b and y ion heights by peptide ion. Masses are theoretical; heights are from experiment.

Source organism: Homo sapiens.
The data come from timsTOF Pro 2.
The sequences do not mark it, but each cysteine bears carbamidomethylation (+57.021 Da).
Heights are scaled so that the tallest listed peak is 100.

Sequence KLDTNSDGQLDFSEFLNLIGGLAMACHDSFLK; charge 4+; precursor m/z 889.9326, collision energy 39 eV
572.304	57	b5
590.268	19	y10++
760.373	67	y14++
906.414	63	y7
959.443	100	b9
977.451	67	y8
1072.527	43	b10
1108.491	38	y9
1179.529	100	y10
1243.098	57	y22++
1421.654	75	b13

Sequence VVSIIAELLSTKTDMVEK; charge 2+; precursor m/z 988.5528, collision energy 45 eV
375.224	74	y3
512.344	60	b5
583.381	82	b6
712.424	98	b7
850.434	74	y7
1038.514	52	y9
1151.598	24	y10
1264.682	100	y11
1464.761	54	y13

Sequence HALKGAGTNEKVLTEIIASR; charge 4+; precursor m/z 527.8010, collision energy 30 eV
254.156	100	b5++
318.185	29	b7++
333.188	35	y3
446.272	31	y4
507.304	7	b5
554.299	40	b11++
559.356	49	y5
578.341	30	b6
603.833	6	b12++
688.399	46	y6
737.417	22	y13++
902.531	7	y8

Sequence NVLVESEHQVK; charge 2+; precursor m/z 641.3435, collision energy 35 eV
327.203	75	b3
374.240	22	y3
511.299	57	y4
640.341	27	y5
642.346	37	b6
727.373	100	y6
856.416	77	y7
955.484	47	y8
1068.568	75	y9

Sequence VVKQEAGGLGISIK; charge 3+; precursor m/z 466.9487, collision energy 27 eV
347.229	100	y3
408.253	49	y9++
517.334	86	y5
584.340	68	b5
630.419	19	y6
650.385	78	y13++
687.440	81	y7
744.461	78	y8
815.499	80	y9
944.541	22	y10

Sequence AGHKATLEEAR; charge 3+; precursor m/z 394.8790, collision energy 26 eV
246.156	49	y2
375.199	100	y3
394.220	42	b4
465.257	21	b5
504.241	39	y4
566.305	15	b6
617.325	57	y5
789.410	35	y7
917.505	76	y8

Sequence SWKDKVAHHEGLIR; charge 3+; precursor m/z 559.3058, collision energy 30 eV
362.709	56	y6++
401.287	58	y3
458.309	41	y4
466.757	40	y8++
517.241	56	b4
545.283	51	b9++
580.338	40	y10++
587.351	100	y5
637.852	38	y11++
694.857	21	b12++
701.899	34	y12++
724.410	100	y6
815.441	16	b7
861.469	19	y7
932.506	52	y8

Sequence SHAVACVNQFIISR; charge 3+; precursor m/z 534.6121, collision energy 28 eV
225.098	19	b2
262.151	21	y2
296.135	67	b3
313.639	21	b6++
363.174	8	b7++
375.235	95	y3
395.204	45	b4
466.241	49	b5
484.224	30	b9++
488.319	52	y4
604.316	20	y10++
626.271	90	b6
635.388	100	y5
725.340	19	b7
763.446	37	y6
839.383	18	b8
877.489	27	y7
967.441	35	b9
976.557	17	y8
1136.588	62	y9

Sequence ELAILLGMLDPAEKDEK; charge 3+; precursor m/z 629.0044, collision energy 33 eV
276.155	40	y2
314.171	73	b3
391.182	24	y3
408.709	30	y7++
427.255	37	b4
466.222	44	y8++
519.277	72	y4
522.764	20	y9++
540.339	25	b5
588.284	43	y10++
616.795	49	y11++
673.337	62	y12++
710.445	11	b7
719.357	24	y6
729.879	24	y13++
786.421	37	y14++
816.410	100	y7
931.437	42	y8
1044.521	35	y9
1175.561	32	y10
1232.583	41	y11
1345.667	12	y12